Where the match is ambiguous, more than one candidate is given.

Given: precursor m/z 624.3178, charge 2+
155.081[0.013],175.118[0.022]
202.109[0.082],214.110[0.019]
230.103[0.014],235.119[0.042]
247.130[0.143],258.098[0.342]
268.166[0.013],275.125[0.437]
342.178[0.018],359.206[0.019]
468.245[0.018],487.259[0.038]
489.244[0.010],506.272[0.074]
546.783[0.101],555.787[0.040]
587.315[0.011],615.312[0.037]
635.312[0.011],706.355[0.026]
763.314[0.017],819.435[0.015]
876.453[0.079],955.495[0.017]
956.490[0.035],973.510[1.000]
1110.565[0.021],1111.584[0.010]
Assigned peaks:
y9	973.510
b2	275.125
a2	247.130
y10-18^2+	546.783
y8	876.453
y4	506.272
HP internal	235.119
y10^2+	555.787
y9^2+	487.259
parent-18^2+	615.312
y9-17	956.490
y6	706.355
y1	175.118
y10	1110.565
y3	359.206
y3-17	342.178
PGIAE internal	468.245
y9-18	955.495
y7	819.435
PG internal	155.081
PGI internal	268.166
y5	635.312
y4-17	489.244
Call: HHPGIAEFPSR (99%)
Theoretical neutral mass: 1246.6207 Da
Bonds covered: 9 of 10
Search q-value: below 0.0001
From protein: Fibrinogen alpha chain (FGA, P02671)
Location: 563-573
Observed mass: 1246.621 Da
Specificity: one end was not made by the enzyme
Order not shown by the fragments: P9-S10

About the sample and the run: The sample was prepared from Homo sapiens. Recorded for this sample: material: L-PRF conditioned medium; extract: conditioned medium, 3 kDa ultrafiltration. Digestion enzyme: trypsin. Fragmentation: HCD; instrument: LTQ Orbitrap Elite.